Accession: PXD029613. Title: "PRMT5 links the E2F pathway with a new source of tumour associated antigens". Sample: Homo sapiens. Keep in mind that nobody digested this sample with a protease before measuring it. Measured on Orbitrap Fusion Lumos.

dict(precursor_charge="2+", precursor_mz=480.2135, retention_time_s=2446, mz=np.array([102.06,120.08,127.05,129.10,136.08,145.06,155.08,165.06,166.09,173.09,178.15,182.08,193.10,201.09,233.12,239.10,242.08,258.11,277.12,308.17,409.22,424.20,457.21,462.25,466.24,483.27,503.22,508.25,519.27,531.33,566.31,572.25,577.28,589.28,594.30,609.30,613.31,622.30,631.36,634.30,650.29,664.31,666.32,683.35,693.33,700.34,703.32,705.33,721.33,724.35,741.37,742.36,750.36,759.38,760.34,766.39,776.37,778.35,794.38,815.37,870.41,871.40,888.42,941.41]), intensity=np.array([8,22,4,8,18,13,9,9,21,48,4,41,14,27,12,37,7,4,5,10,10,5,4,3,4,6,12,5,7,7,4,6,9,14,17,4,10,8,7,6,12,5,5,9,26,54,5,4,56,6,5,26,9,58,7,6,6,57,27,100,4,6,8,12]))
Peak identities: 182.08: y1, 239.10: y2, 457.21: y4, 613.31: y5, 700.34: y6, 815.37: y7, 145.06: b2, 503.22: b5, 650.29: b6, 721.33: b7, 778.35: b8, 127.05: b2-H2O, 242.08: b3-H2O, 703.32: b7-H2O, 760.34: b8-H2O, 622.30: a6, 693.33: a7, 750.36: a8, 462.25: int SRFA, 120.08: Imm-F, 136.08: Imm-Y
Match: GSDSRFAGY
Reliability: almost certain
Other contenders: none found
Modifications: none; Precursor error: -2.1 ppm; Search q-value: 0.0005; From protein: Splicing factor 3B subunit 1 (SF3B1, O75533); Residues: 46-54; Order taken from the database: G1-S2